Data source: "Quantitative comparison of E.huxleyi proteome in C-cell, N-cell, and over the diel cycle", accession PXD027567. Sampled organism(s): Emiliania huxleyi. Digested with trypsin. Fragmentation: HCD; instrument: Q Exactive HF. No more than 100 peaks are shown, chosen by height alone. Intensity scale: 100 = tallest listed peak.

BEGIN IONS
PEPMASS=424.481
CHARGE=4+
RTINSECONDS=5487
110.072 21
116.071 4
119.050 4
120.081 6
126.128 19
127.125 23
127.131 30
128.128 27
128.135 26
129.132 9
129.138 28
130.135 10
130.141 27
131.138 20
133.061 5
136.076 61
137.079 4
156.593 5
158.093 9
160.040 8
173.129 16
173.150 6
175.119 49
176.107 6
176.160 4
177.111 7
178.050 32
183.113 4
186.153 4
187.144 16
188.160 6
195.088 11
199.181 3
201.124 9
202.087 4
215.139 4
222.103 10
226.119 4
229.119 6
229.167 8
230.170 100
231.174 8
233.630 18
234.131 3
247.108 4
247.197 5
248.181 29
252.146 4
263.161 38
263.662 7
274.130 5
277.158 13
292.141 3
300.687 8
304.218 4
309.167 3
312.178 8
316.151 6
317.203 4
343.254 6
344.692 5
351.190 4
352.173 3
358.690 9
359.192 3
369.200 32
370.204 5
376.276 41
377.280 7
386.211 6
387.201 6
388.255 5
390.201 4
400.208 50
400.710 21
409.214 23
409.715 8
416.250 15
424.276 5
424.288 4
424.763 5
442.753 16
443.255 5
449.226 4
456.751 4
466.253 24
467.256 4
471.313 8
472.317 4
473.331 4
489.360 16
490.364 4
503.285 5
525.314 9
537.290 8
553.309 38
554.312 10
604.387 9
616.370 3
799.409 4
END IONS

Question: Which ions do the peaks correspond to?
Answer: 175.12 is y1 +R | 312.18 is y2 +H | 156.59 is y2^2 | 369.20 is y3 +G | 466.25 is y4 +P | 233.63 is y4^2 | 537.29 is y5 +A | 416.25 is b1 +(+229.16)-W | 553.31 is b2 +H | 277.16 is b2^2 | 358.69 is b3^2 +Y | 409.21 is b4^2 +T | 158.09 is y1-NH3 | 351.19 is y3-H2O | 352.17 is y3-NH3 | 449.23 is y4-NH3 | 799.41 is b4-H2O | 400.21 is b4-H2O^2 | 456.75 is b5-H2O^2 | 388.26 is a1 | 525.31 is a2 | 187.14 is int TI-CO | 195.09 is int GH | 201.12 is int ID-CO | 215.14 is int TI | 226.12 is int APG | 229.12 is int ID | 292.14 is int PGH | 110.07 is imm. H | 136.08 is imm. Y | 230.17 is cleaved tag | 126.13 is reporter | 127.13 is reporter | 127.13 is reporter | 128.13 is reporter | 128.14 is reporter | 129.13 is reporter | 129.14 is reporter | 130.14 is reporter | 130.14 is reporter | 131.14 is reporter | 137.08 is imm. Y M+1 | 231.17 is cleaved tag M+1 | 234.13 is y4^2 M+1 | 359.19 is b3^2 M+1 | 370.20 is y3 M+1 | 400.71 is b4-H2O^2 M+1 | 409.72 is b4^2 M+1 | 467.26 is y4 M+1 | 554.31 is b2 M+1

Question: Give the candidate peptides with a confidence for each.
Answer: (+229.16)-WHYTIIDAPGHR - 99%

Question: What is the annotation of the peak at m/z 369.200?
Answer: The m/z 369.200 peak is y3, meaning the last 3 residues (GHR), charge 1+.

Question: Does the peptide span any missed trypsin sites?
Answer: Zero.